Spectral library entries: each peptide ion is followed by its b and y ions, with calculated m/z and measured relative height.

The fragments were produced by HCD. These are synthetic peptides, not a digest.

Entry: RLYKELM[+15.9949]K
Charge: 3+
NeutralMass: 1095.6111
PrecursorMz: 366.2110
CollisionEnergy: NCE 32
productMz: [147.113,270.192,281.179,294.148,345.700,402.242,407.232,433.256,536.275,561.351,664.370,690.393]
int: [28,74,4,29,25,7,15,100,16,44,4,17]
label: ["y1","b2","b4 2+","y2","b5 2+","b6 2+","y3","b3","y4","b4","y5","b5"]

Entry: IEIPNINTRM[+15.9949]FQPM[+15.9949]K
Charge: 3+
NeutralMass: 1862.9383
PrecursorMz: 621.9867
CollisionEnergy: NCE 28
productMz: [243.134,356.218,391.201,592.781,649.323,706.345,754.871,811.413,875.934]
int: [63,6,9,2,2,5,100,32,12]
label: ["b2","b3","y3","y9 2+","y10 2+","y11 2+","y12 2+","y13 2+","y14 2+"]

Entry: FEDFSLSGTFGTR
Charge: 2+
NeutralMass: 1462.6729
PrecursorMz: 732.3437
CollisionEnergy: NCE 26
productMz: [175.119,276.167,277.118,333.188,392.145,480.257,539.214,581.304,626.246,638.326,658.810,725.358,739.330,826.362,838.442,925.474,1072.542,1187.569,1316.612]
int: [3,3,45,10,64,10,8,7,10,49,1,100,6,3,49,81,28,64,5]
label: ["y1","y2","b2","y3","b3","y4","b4","y5","b5","y6","y12 2+","y7","b6","b7","y8","y9","y10","y11","y12"]

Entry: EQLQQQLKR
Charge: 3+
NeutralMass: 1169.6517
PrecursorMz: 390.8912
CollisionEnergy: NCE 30
productMz: [175.119,208.653,258.108,272.682,303.214,336.711,400.741,416.298,457.283,544.357,672.415,800.474]
int: [71,5,10,7,52,21,38,50,64,57,100,19]
label: ["y1","y3 2+","b2","y4 2+","y2","y5 2+","y6 2+","y3","y7 2+","y4","y5","y6"]

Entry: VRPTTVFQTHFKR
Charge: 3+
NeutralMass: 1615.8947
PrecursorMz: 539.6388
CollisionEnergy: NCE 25
productMz: [175.119,256.177,294.174,344.698,401.235,408.727,450.282,465.264,482.262,515.788,555.325,584.317,587.341,654.393,657.851,681.370,688.389,721.899,801.462,816.448,929.520,963.516,1030.568]
int: [92,25,50,25,25,25,58,33,50,17,33,33,75,100,25,92,100,100,58,58,25,17,25]
label: ["y1","b2","y4 2+","y5 2+","b7 2+","y6 2+","y3","b8 2+","y7 2+","b9 2+","b5","b10 2+","y4","b6","b11 2+","y11 2+","y5","b12 2+","b7","y6","b8","y7","b9"]

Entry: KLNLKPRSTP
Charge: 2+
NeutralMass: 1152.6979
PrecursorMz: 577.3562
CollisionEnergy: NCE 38
productMz: [116.071,242.186,343.203,356.229,399.745,456.767,460.251,469.313,513.309,519.825,557.304,597.408,685.399,798.483,912.526,1025.610]
int: [27,16,4,9,3,19,12,9,15,4,100,6,55,45,97,39]
label: ["y1","b2","y6 2+","b3","y7 2+","y8 2+","y4","b4","y9 2+","b9 2+","y5","b5","y6","y7","y8","y9"]

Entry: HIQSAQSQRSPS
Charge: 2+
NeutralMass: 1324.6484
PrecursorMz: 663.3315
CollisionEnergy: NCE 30
productMz: [203.103,251.150,379.209,446.236,518.768,537.278,562.284,574.294,661.326,665.337,789.385,860.422,947.454,1075.513,1188.597]
int: [7,76,7,3,10,3,21,3,10,3,10,10,34,100,21]
label: ["y2","b2","b3","y4","b9 2+","b5","b10 2+","y5","y6","b6","y7","y8","y9","y10","y11"]

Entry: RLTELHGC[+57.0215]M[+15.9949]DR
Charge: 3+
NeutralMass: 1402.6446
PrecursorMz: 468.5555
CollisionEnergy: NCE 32
productMz: [175.119,270.192,290.146,371.240,375.716,396.150,404.227,437.181,452.692,484.243,500.283,557.760,567.737,597.212,613.367,615.274,624.279,654.233,750.426,791.292,807.447]
int: [23,2,3,5,24,27,10,3,9,7,84,1,2,6,100,5,3,51,5,6,1]
label: ["y1","b2","y2","b3","b6 2+","y6 2+","b7 2+","y3","y7 2+","b8 2+","b4","b9 2+","y9 2+","y4","b5","b10 2+","y10 2+","y5","b6","y6","b7"]

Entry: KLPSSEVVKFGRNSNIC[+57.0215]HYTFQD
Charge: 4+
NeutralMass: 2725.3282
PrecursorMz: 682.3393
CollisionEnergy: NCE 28
productMz: [134.045,242.186,262.103,409.172,685.358,739.713,773.395,806.352,822.418,829.057,866.752,879.886,943.934,993.468,1194.556]
int: [21,32,36,11,11,7,14,4,14,100,11,7,7,4,4]
label: ["y1","b2","y2","y3","b18 3+","b19 3+","b20 3+","y13 2+","b21 3+","y21 3+","y22 3+","y14 2+","y15 2+","y16 2+","y20 2+"]

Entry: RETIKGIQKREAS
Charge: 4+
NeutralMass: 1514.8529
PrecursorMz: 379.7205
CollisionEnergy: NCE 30
productMz: [106.050,177.087,240.133,286.151,339.533,343.203,359.696,387.199,399.745,404.251,444.749,447.265,462.231,470.944,500.283,508.796,590.326,628.378,685.399,718.384,888.490]
int: [39,6,5,31,10,15,9,100,12,11,86,19,14,34,80,89,34,17,10,29,15]
label: ["y1","y2","y6 3+","b2","y9 3+","b6 2+","y6 2+","b3","b7 2+","b10 3+","y8 2+","b11 3+","y4","b12 3+","b4","y9 2+","y5","b5","b6","y6","y8"]